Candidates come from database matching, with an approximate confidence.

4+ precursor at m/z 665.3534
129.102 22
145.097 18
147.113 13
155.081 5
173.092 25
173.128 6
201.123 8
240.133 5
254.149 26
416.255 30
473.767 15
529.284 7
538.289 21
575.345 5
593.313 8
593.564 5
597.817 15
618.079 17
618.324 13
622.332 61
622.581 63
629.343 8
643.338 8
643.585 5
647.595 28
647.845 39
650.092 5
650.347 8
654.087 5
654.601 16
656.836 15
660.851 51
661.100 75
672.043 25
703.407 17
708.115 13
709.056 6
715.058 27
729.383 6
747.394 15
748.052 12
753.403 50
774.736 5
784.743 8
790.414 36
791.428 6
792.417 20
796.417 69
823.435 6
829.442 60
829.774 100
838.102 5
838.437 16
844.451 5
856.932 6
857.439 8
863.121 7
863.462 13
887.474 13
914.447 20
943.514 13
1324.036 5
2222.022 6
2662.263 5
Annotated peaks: y1 +K at 147.113, y16^2 at 943.514, y16^3 at 629.343, y17^3 +K at 672.043, y18^3 +E at 715.058, y19^3 +D at 753.403, y20^3 +E at 796.417, y21^3 +V at 829.442, y21^4 at 622.332, y22^3 +T at 863.121, y22^4 at 647.595, b2 +AT at 173.092, b22^3 at 838.102, y1-H2O at 129.102, b2-H2O at 155.081, b3-H2O at 254.149, b12-H2O^2 at 647.845, a2 at 145.097, parent-H2O^4 at 660.851, parent-NH3^4 at 661.100, int TV-CO at 173.128, int TV at 201.123, y21^4 iso1 at 622.581, y21^3 iso1 at 829.774, y22^3 iso1 at 863.462
Candidate peptides: {"ATVEDEKLQGKIN[Deamidated]DEDKQKILDK": "30%", "ATVEDEKLQ[Deamidated]GKINDEDKQKILDK": "25%", "ATVEDEKLQGKINDEDKQ[Deamidated]KILDK": "20%", "ATVEDEKLQGKINDEDKQKILDK isolated at M+1": "10%"}
Taxon: Homo sapiens

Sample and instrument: The sample is from Homo sapiens. Cleaved with trypsin. Frag. method: HCD.